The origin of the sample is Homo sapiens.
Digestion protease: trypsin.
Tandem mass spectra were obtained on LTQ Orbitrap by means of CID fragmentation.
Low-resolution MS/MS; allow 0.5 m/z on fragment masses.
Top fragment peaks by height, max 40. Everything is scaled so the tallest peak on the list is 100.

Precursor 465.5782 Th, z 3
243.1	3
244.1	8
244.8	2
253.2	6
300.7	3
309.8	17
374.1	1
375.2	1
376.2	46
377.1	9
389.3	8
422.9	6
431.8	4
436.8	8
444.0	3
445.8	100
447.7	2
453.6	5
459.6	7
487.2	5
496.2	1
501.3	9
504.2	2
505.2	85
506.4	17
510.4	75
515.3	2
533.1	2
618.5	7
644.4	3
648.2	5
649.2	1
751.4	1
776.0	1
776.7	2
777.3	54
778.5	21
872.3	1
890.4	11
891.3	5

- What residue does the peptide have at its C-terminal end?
  Lysine [K].

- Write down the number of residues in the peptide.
  Peptide length = 8 residues.

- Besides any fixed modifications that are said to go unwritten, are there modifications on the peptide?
  Yes. To be listed: a TMT 6/10/11-plex tag on the N-terminus and a TMT 6/10/11-plex tag on K8.

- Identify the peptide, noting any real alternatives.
  * [TMT6plex]-GDMDELEK[TMT6plex], 0.99

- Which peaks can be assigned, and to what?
  - y_2++, 253.2
- y_3++, 309.8
- y_1+, 376.2
- y_1+ 13C, 377.1
- b_5++, 389.3
- y_5-H2O++, 422.9
- y_5++, 431.8
- b_6-H2O++, 436.8
- b_6++, 445.8
- precursor-H2O+++, 459.6
- y_2-H2O+, 487.2
- b_7-H2O++, 501.3
- y_2+, 505.2
- y_2+ 13C, 506.4
- b_7++, 510.4
- b_3-H2O+, 515.3
- b_3+, 533.1
- b_4+, 648.2
- b_4+ 13C, 649.2
- b_5+, 777.3
- b_5+ 13C, 778.5
- b_6+, 890.4
- b_6+ 13C, 891.3

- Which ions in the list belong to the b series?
  b3, b4, b5, b6 and b7.